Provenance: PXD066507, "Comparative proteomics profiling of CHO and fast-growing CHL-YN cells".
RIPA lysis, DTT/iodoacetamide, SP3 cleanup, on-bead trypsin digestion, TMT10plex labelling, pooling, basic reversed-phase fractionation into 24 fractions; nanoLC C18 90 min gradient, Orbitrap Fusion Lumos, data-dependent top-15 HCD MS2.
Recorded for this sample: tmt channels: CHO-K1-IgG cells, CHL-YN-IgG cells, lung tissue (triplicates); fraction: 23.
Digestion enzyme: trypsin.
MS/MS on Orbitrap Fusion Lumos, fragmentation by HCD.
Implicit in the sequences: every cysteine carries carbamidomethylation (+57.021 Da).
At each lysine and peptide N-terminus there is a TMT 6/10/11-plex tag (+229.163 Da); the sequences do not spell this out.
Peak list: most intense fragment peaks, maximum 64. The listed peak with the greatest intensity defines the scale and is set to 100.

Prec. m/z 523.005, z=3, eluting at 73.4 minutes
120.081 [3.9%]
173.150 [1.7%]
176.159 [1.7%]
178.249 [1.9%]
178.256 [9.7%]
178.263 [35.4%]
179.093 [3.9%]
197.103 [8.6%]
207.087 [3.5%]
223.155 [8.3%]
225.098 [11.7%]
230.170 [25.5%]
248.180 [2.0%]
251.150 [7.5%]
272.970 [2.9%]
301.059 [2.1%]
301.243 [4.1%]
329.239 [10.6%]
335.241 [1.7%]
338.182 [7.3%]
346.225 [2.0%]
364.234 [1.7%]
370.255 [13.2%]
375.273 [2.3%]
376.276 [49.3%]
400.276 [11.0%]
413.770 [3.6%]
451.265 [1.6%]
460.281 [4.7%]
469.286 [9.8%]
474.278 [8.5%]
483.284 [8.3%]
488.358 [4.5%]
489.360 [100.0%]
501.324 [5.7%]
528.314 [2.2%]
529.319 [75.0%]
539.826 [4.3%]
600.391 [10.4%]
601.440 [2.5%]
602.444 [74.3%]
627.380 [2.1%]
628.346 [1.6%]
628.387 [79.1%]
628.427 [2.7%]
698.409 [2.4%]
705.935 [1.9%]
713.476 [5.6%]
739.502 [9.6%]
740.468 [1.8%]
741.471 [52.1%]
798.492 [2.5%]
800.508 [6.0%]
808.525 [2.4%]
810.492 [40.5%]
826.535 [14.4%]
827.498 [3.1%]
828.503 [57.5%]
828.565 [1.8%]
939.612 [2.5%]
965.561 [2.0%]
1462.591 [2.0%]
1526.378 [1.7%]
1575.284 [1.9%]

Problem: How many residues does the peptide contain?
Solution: 10 residues.

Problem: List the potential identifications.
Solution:
1) VAEVLSHLLK, 0.99

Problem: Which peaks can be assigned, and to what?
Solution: 376.276 (y1), 489.360 (y2), 602.444 (y3), 739.502 (y4), 370.255 (y4^2), 826.535 (y5), 413.770 (y5^2), 939.612 (y6), 329.239 (b1), 400.276 (b2), 529.319 (b3), 628.387 (b4), 741.471 (b5), 828.503 (b6), 965.561 (b7), 483.284 (b7^2), 539.826 (b8^2), 808.525 (y5-18), 810.492 (b6-18), 474.278 (b7-18^2), 301.243 (a1), 501.324 (a3), 600.391 (a4), 713.476 (a5), 800.508 (a6), 197.103 (internal SH-28), 207.087 (internal SH-18), 223.155 (internal HL-28), 225.098 (internal SH), 251.150 (internal HL), 338.182 (internal LSH), 364.234 (internal HLL), 451.265 (internal LSHL), 230.170 (whole tag)

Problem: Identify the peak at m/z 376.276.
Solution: m/z 376.276: y1, the last residue (K), charge 1+.

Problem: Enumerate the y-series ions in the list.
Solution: y1, y2, y3, y4, y5 and y6.

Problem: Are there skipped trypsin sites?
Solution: No, none.

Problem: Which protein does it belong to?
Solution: FAST kinase domain-containing protein 2 (Fastkd2, G3HDK4), residues 560 to 569.